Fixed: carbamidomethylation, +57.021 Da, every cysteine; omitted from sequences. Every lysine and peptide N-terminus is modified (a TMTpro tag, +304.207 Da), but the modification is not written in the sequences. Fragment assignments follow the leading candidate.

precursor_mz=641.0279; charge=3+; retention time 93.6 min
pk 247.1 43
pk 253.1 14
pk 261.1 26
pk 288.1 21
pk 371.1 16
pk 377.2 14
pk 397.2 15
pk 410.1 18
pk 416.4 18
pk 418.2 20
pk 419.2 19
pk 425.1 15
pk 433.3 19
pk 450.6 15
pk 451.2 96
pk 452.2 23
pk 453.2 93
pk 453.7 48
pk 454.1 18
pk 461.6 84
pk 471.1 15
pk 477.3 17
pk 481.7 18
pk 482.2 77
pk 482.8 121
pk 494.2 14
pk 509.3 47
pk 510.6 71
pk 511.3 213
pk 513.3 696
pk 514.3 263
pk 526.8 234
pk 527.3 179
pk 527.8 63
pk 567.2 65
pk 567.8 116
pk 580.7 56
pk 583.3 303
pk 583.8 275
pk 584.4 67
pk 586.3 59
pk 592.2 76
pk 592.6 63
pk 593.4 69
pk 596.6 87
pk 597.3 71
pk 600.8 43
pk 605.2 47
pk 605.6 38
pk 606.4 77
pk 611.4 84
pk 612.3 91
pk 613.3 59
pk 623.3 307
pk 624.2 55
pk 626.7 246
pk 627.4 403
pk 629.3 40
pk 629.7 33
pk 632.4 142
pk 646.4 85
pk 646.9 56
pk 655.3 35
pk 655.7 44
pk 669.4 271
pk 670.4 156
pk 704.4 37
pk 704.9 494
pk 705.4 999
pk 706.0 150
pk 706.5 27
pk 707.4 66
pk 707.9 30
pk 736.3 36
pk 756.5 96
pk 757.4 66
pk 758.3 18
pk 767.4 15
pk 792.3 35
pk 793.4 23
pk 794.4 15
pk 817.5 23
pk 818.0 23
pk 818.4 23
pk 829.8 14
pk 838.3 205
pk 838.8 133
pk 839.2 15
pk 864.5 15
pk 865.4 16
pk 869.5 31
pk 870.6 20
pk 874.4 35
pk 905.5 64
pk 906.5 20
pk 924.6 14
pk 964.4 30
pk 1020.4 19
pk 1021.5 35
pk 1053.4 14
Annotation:
y5: 513.3
b11²⁺: 704.9
b8²⁺: 583.3
y7: 669.4
y5 13C: 514.3
b9²⁺: 626.7
b7²⁺: 526.8
y7 13C: 670.4
y8: 756.5
b6²⁺: 453.2
y6: 612.3
b10-H2O²⁺: 646.4
b6: 905.5
b5: 792.3
y9: 869.5
y2: 288.1
y9 13C: 870.6
b6 13C: 906.5
Assignment: SEAEALFLSGVPGALR
Certainty: 90%
Mods: only the fixed ones
Chemical formula: C80[13C]7H142N20[15N]2O26
Calculated mass: 1920.0641 Da
Precursor error: -1.2 ppm
Matched intensity: 35%
Bond coverage: 8 of 15
Taxon: Streptomyces formicae
Residues the ladder does not order: S1-A5, P12-A14, L15-R16

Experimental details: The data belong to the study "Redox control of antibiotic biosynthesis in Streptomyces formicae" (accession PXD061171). The sample is from Streptomyces formicae. Conditions of this sample: material: whole-cell biomass; medium: SFM agar; time: 5 days growth. For digestion, trypsin was used. The measurements used Orbitrap Eclipse as the mass spectrometer and CID for fragmentation. Low-resolution MS/MS; allow 0.5 m/z on fragment masses.